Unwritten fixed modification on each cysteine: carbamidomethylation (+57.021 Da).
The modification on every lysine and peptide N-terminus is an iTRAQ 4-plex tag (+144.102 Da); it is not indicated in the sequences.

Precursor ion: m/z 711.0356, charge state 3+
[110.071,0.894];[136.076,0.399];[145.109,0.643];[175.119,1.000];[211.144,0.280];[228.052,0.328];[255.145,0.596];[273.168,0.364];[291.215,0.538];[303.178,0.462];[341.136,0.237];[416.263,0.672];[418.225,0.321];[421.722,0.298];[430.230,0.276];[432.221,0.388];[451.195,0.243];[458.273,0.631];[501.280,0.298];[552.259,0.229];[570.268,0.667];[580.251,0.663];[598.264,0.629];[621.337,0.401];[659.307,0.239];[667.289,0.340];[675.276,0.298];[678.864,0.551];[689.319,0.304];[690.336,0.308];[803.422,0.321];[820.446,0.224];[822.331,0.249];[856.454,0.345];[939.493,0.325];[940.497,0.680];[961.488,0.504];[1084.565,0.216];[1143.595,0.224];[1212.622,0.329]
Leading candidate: ASLPPSSSAEVSAIQCNIR
Confidence: highly likely
PTMs: only the fixed ones | Elemental formula: C86[13C]3H151N26[15N]O31S | Backbone bonds with an ion: 6 of 18 | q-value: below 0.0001 | Source protein: Peroxisomal trans-2-enoyl-CoA reductase (Pecr, Q99MZ7) | Residues: 64-82 | Protein's organism: Mus musculus | Observed mass: 2130.085 Da
Assigned peaks: 145.11 [cleaved tag]; 175.12 [y1]; 303.18 [b2]; 416.26 [b3]; 690.34 [y5]; 803.42 [y6]; 961.49 [y8]

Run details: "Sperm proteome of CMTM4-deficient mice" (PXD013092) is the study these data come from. The sample derives from Mus musculus. Recorded for this sample: material: sperm; itraq mix: Cmtm4 knockout and wild type. Peptides were produced with trypsin as the protease. These spectra were measured on Q Exactive.